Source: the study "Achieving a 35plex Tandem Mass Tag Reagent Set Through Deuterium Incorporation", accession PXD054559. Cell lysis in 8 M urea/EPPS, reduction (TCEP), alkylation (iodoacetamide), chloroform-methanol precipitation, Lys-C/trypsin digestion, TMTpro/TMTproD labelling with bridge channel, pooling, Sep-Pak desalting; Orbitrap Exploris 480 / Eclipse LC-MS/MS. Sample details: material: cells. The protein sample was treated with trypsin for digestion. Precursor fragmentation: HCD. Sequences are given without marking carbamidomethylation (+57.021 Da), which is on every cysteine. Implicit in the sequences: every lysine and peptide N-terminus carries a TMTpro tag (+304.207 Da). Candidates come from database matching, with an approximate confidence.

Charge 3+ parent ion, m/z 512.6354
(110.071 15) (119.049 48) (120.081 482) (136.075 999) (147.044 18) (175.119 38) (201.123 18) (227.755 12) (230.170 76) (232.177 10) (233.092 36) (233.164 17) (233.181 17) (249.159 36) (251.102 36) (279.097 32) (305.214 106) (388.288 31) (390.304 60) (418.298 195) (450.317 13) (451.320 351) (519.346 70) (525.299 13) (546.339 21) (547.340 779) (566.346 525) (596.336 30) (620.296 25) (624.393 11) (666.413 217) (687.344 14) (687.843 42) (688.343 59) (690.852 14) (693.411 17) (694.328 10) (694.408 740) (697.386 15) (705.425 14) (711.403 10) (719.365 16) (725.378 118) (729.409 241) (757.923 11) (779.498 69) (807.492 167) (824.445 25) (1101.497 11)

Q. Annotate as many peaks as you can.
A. 451.320 -> y1; 566.346 -> y2; 729.409 -> y3; 418.298 -> b1; 547.340 -> b2; 694.408 -> b3; 807.492 -> b4; 711.403 -> y3-18; 390.304 -> a1; 519.346 -> a2; 666.413 -> a3; 779.498 -> a4; 251.102 -> internal-YD-28; 279.097 -> internal-YD; 120.081 -> immonium F; 136.075 -> immonium Y; 305.214 -> whole tag

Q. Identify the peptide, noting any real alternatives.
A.
* LEFLYDK (confidence 0.99)

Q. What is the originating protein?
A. Protein transport protein Sec31A (SEC31A, O94979), residues 1150 to 1156.

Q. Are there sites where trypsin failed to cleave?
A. Missed sites: 0.

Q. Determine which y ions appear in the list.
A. y1, y2 and y3.